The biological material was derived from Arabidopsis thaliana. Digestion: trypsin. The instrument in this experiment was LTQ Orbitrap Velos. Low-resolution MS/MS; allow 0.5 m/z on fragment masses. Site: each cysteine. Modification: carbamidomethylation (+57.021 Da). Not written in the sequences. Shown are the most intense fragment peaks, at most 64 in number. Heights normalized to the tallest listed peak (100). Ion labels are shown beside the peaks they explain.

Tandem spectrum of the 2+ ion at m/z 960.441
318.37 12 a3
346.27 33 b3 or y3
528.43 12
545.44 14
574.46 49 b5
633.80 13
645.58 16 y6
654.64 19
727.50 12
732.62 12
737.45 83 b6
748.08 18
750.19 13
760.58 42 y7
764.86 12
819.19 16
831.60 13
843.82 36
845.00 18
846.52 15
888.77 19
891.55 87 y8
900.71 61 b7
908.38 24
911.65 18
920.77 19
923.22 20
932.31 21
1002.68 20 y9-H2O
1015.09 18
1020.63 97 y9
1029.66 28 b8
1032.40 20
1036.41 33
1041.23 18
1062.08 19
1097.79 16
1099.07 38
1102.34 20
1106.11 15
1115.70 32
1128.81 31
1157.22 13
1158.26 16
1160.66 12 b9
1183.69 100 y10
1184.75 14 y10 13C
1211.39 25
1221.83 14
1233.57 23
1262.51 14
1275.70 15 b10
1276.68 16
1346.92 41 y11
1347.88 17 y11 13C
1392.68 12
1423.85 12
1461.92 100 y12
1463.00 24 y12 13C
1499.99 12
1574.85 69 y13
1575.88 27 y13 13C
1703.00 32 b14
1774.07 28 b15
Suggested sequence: [Delta:H(2)C(2)]-TAFIDYYEMDDALQAK (0.85)
Mods: an acetaldehyde adduct on the N-terminus; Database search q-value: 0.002; Neutral mass: 1918.867 Da; Stretches of unproven order: T1-F3, D11-Q14